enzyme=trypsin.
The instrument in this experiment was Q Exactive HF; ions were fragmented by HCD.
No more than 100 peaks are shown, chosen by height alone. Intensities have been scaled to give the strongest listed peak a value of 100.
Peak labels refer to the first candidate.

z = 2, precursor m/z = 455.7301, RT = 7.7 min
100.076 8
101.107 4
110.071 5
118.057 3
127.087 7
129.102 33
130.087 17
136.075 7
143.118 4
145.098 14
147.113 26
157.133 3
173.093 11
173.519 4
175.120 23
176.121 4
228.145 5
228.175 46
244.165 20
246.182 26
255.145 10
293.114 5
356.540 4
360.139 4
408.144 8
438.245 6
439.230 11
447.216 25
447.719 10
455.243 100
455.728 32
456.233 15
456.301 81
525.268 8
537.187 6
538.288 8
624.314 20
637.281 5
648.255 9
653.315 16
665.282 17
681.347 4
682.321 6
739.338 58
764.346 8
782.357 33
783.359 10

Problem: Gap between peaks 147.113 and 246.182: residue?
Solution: Gap: 99.069 | Match: valine (V) | Residue mass: 99.068

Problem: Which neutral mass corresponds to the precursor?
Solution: 909.446 Da [(m/z − 1.00728) × 2].

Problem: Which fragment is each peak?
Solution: 147.113 = y_1, 246.182 = y_2, 538.288 = y_4, 653.315 = y_5, 782.357 = y_6, 665.282 = b_5, 764.346 = b_6, 129.102 = y_1-H2O, 130.087 = y_1-NH3, 648.255 = b_5-NH3, 101.107 = a_1, 637.281 = a_5, 447.216 = precursor-NH3²⁺, 455.728 = precursor²⁺, 537.187 = int(EDYE), 136.075 = imm. Y, 447.719 = precursor-NH3²⁺ isotope, 456.233 = precursor²⁺ isotope, 783.359 = y_6 isotope

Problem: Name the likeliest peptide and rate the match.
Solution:
1. KEDYEVK (near certain, 99%)